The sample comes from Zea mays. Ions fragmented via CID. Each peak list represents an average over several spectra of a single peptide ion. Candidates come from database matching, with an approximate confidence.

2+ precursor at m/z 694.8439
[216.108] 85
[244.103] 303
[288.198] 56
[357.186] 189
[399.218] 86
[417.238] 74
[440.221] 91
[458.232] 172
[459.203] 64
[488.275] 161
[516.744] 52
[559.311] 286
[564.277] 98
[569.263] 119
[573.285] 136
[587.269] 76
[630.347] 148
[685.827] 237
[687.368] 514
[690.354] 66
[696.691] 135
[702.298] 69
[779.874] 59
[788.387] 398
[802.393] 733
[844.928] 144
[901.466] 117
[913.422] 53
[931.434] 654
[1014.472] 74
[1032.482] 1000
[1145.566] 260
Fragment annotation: 216.108 (a2); 244.103 (b2); 288.198 (y2); 357.186 (b3); 417.238 (y3); 440.221 (b4-H2O); 458.232 (b4); 459.203 (int(LTED)); 488.275 (y4); 516.744 (y10(2+)); 559.311 (y5); 564.277 (y11-H2O(2+)); 569.263 (b5-H2O); 573.285 (y11(2+)); 587.269 (b5); 630.347 (y6); 685.827 (precursor-H2O(2+)); 687.368 (y7); 702.298 (b6); 802.393 (y8); 913.422 (y9-H2O); 931.434 (y9); 1014.472 (y10-H2O); 1032.482 (y10); 1145.566 (y11)
Match: GWLTEDGAAAELR
Estimated confidence: 99%
Calculated monoisotopic mass: 1387.6732 Da; Matched intensity: 85%; Backbone bonds with an ion: 10 of 12; Order not shown by the fragments: G1-W2, L12-R13